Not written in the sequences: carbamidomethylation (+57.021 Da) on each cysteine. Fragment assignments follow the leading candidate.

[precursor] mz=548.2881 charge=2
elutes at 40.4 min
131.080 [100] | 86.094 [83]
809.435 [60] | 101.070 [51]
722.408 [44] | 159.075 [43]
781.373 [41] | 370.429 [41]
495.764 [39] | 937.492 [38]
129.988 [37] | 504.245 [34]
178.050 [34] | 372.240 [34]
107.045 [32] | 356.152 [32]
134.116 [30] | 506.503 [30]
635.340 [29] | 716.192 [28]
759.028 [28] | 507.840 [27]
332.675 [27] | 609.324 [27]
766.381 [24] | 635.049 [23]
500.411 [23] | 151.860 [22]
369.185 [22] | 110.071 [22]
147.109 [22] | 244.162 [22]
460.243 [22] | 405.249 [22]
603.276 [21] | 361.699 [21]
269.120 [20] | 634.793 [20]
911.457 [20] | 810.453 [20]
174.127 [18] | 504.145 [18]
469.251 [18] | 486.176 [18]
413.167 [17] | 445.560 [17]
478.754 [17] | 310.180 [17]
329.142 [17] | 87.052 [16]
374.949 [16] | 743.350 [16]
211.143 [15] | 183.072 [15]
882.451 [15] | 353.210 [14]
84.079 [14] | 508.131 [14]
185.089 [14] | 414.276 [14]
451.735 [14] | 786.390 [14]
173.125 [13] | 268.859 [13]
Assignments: a2 (131.080), imm(L/I) (86.094), y7 (809.435), imm(Q) (101.070), y6 (722.408), b2 (159.075), y9-H2O++ (495.764), y8 (937.492), b4-H2O (356.152), y5 (609.324), y8-H2O++ (460.243), y3-H2O (405.249), y6++ (361.699), b3-H2O (269.120), y8++ (469.251), y2 (310.180), imm(K-NH3) (84.079), b8 (786.390)
Ranking:
1. SAQSLGELYK: confident
Mods: none
Chemical formula: C48H78N12O17
Error: +0.8 ppm
Matched intensity: 39%
Backbone bonds with an ion: 5 of 9
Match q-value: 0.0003
Measured neutral mass: 1094.562 Da
Residues whose order the peaks leave open: S1-A2, G6-L8, Y9-K10

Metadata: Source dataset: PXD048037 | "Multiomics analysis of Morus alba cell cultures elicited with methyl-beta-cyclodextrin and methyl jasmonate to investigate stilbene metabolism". The sample derives from Morus alba. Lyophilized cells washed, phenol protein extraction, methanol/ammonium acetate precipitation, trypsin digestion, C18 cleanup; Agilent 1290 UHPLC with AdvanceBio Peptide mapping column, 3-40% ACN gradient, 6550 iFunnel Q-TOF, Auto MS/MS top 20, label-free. Recorded for this sample: material: suspension culture cells; extract: total protein, phenol extraction, tryptic digest. Protease: trypsin. Fragment spectra were generated by CID and measured on 6550 iFunnel Q-TOF LC/MS.